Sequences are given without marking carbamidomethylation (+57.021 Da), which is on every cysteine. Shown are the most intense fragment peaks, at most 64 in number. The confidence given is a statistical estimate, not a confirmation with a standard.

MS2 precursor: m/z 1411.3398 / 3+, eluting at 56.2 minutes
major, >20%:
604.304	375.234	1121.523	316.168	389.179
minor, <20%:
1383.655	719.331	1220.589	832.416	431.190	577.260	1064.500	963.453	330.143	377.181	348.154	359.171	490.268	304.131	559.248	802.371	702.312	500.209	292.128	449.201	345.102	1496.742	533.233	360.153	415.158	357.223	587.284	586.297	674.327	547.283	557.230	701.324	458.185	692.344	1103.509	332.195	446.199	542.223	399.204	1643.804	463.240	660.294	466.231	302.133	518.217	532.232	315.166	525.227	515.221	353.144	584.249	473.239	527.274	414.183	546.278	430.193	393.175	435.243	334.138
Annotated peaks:
internal-YQ	292.128
internal-TEA	302.133
b3	316.168
internal-PSY-18	330.143
internal-ALF	332.195
internal-DGGD	345.102
internal-PSY	348.154
y3-18	357.223
internal-FQT-18	359.171
internal-QGSS	360.153
y3	375.234
internal-FQT	377.181
internal-QPY	389.179
internal-YTQ	393.175
a4	435.243
internal-PYQG	446.199
internal-TPSY	449.201
b4	463.240
y4-17	473.239
internal-LFQT	490.268
internal-PYQGS	533.233
y5	547.283
internal-PSYTQ	577.260
y6-18	586.297
y6-17	587.284
y6	604.304
b6-18	674.327
b6	692.344
y7-18	701.324
y7-17	702.312
y7	719.331
y8	832.416
y9	963.453
y10	1064.500
y11-18	1103.509
y11	1121.523
y12	1220.589
y13	1383.655
y14	1496.742
y15	1643.804
First choice: MALFQTPSYTQPYQGSSVTLSTEAFLYVGTMLDGGDLSR [0.90]
Modifications: none; Elemental formula: C188H287N45O62S2; Mass error: -3.6 ppm; Cleavages seen: 15 of 38; From protein: Uromodulin (UMOD, P07911); Location: 460-498

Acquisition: Material from Homo sapiens was analysed. The protein sample was treated with trypsin for digestion. Fragmentation by HCD.